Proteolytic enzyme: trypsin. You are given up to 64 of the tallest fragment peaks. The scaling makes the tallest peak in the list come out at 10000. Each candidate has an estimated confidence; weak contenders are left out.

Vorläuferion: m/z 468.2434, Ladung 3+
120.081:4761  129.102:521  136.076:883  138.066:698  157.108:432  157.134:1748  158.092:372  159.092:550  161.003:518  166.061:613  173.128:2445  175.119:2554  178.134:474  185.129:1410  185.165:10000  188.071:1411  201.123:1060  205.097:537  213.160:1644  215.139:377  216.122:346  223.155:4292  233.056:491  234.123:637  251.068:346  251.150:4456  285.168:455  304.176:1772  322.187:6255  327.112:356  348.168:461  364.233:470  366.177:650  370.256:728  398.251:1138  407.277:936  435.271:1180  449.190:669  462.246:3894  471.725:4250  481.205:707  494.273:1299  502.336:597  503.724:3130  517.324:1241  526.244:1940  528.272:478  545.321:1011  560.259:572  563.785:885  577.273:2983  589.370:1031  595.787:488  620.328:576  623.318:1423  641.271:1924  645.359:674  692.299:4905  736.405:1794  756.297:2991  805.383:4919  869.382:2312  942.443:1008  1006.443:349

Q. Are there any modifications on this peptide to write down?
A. The answer is yes: deamidation on N8 and oxidation on M11.

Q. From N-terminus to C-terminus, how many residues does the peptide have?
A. Its length is 12 residues.

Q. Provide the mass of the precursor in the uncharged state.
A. A neutral mass of 1401.708 Da follows from (m/z − 1.00728) × 3.

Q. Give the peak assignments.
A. 175.119 is y1, 526.244 is y4, 641.271 is y5, 756.297 is y6, 869.382 is y7, 1006.443 is y8, 503.724 is y8^2, 595.787 is y10^2, 213.160 is b2, 157.108 is y1-H2O, 158.092 is y1-NH3, 462.246 is y4-CH4SO, 577.273 is y5-CH4SO, 692.299 is y6-CH4SO, 805.383 is y7-CH4SO, 942.443 is y8-CH4SO, 471.725 is y8-CH4SO^2, 563.785 is y10-CH4SO^2, 185.165 is a2, 322.187 is int(ALH), 364.233 is int(LHI), 366.177 is int(HID), 435.271 is int(IALH), 481.205 is int(HIDN[+0.9840]), 120.081 is immonium F

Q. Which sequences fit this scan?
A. VIALHIDN[+0.9840]GFM[+15.9949]R [99%]

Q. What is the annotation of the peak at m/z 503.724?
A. At m/z 503.724 the ion is y8^2, which denotes the last 8 residues (HIDNGFMR), charge 2+.

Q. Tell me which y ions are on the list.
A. y1, y4, y5, y6, y7, y8 and y10.